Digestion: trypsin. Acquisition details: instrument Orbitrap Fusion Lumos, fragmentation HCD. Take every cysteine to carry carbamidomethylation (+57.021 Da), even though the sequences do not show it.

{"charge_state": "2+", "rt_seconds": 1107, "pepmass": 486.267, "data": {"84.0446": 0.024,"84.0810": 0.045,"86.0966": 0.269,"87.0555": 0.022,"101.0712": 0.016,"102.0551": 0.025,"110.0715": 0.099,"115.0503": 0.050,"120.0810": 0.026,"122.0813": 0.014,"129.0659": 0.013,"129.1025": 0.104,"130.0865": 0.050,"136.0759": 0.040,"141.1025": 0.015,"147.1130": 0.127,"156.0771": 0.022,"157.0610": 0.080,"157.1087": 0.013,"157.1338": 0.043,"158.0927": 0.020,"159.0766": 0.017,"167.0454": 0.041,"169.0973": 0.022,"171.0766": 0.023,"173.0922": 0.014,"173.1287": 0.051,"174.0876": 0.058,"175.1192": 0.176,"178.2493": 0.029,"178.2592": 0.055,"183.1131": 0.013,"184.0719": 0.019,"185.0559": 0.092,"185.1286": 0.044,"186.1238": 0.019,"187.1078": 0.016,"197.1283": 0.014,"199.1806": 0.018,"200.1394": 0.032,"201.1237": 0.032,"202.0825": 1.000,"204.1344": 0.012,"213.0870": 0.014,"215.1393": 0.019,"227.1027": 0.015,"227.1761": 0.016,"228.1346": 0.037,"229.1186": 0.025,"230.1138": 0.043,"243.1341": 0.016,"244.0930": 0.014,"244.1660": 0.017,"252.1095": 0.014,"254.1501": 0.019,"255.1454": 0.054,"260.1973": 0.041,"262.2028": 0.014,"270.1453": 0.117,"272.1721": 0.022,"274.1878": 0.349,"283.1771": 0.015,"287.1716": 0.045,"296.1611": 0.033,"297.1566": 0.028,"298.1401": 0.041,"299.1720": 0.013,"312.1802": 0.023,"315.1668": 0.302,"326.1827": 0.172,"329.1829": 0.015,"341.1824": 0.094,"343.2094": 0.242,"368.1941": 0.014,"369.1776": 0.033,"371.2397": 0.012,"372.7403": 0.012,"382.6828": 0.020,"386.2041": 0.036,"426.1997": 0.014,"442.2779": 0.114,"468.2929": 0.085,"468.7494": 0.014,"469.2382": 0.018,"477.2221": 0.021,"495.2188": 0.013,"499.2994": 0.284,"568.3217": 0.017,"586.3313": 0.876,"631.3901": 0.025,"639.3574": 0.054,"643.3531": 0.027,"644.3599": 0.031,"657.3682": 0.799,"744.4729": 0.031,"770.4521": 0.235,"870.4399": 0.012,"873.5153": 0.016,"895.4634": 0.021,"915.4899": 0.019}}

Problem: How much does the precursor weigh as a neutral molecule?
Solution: Result 970.519 Da; calc: (m/z − 1.00728) × 2.

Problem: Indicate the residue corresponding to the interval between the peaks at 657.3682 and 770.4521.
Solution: The difference is 113.0839, which corresponds to leucine or isoleucine (L/I), residue mass 113.0841.

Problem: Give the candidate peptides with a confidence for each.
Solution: {"SNLASGVPAR": "98%"}

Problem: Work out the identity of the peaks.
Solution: immonium L/I 86.0966; immonium N 87.0555; int(PA-CO) 141.1025; y1-H2O+ 157.1087; int(LA-CO) 157.1338; y1-NH3+ 158.0927; int(AS) 159.0766; int(PA) 169.0973; a2+ 174.0876; y1+ 175.1192; b2-H2O+ 184.0719; b2-NH3+ 185.0559; int(LA) 185.1286; int(VP) 197.1283; int(NL-CO) 200.1394; b2+ 202.0825; int(NL) 228.1346; int(GVP) 254.1501; a3+ 287.1716; b3-H2O+ 297.1566; b3-NH3+ 298.1401; int(NLA) 299.1720; b3+ 315.1668; y3-NH3+ 326.1827; int(LASG) 329.1829; int(SGVP) 341.1824; y3+ 343.2094; b4-H2O+ 368.1941; b4-NH3+ 369.1776; b4+ 386.2041; y4+ 442.2779; y5+ 499.2994; y6-H2O+ 568.3217; y6+ 586.3313; y7-H2O+ 639.3574; y7+ 657.3682; y8+ 770.4521

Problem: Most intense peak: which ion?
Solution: m/z 202.0825 is identified as b2+, representing the first 2 residues (SN), charge 1+.

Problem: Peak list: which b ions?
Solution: b2, b3 and b4.

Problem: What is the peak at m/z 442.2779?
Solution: What appears at m/z 442.2779 is y4+, namely the last 4 residues (VPAR), charge 1+.

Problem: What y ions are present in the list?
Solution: y1, y3, y4, y5, y6, y7 and y8.